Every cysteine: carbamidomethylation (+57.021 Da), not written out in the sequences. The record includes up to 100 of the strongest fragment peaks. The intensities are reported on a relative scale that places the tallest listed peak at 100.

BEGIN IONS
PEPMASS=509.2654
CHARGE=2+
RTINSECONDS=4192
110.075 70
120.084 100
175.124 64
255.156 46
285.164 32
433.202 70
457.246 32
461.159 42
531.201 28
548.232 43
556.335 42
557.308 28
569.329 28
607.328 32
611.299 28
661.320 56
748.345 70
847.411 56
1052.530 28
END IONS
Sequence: GIVSIDEER
Reliability: 0.99
Backbone bonds with an ion: 5 of 8; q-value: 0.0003; Order not shown by the fragments: G1-I2, E7-R9
Fragment ions: 433.202: y3, 748.345: y6, 661.320: y5, 847.411: y7, 548.232: y4, 531.201: y4-NH3

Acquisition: Conditions of this sample: organism: Helicobacter pylori. Protease used: trypsin.